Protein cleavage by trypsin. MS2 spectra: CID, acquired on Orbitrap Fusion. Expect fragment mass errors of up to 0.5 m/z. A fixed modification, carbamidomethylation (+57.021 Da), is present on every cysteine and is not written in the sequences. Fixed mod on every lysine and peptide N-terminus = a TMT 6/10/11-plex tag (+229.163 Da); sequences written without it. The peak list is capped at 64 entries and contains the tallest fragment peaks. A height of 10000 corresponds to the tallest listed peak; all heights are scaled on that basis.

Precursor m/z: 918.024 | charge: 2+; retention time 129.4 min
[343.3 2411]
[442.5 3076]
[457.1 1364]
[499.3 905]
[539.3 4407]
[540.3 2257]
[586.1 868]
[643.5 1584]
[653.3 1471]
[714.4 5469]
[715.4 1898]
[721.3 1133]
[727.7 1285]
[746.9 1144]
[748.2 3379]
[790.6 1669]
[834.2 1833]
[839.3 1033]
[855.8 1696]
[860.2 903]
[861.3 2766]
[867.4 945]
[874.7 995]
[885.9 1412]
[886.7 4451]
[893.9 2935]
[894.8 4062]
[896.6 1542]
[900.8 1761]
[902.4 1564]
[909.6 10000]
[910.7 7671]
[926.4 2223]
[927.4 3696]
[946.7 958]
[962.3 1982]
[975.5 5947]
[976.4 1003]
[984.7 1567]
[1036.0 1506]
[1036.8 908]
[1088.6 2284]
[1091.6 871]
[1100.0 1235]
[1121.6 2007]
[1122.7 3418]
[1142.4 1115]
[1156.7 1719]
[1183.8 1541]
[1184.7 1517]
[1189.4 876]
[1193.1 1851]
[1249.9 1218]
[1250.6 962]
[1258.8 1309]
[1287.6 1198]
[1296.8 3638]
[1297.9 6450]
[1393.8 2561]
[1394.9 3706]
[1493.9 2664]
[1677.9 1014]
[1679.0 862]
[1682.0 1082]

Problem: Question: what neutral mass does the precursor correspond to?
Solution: Take the m/z, subtract 1.00728, multiply what remains by 2, and you get 1834.033 Da.

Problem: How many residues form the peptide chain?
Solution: Peptide length = 16 residues.

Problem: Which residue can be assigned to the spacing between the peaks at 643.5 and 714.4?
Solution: The observed gap, 70.9, agrees with the residue mass of alanine (A), 71.0.

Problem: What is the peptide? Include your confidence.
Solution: LVGSGAPDWALPPAVR
Estimated probability: 0.99

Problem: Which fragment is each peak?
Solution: y8 = 909.6, b6 = 714.4, y5 = 539.3, b11 = 1296.8, y4 or b2 = 442.5, y14 or b12 = 1393.8, b1 = 343.3, b8 = 926.4, y10 = 1121.6, b6 M+1 = 715.4, b5 = 643.5, b10 = 1183.8, y12 = 1249.9, y15^2 = 746.9, b3 = 499.3

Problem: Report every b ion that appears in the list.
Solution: b1, b3, b5, b6, b8, b10 and b11.

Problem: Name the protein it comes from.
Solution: Glycoside hydrolase family 5 domain-containing protein (PAPYR_4874, A0ABQ8URF9), residues 119 to 134.

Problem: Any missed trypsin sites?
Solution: The peptide contains none.

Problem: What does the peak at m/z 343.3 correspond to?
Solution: That peak, m/z 343.3, is b1: the first residue (L), charge 1+.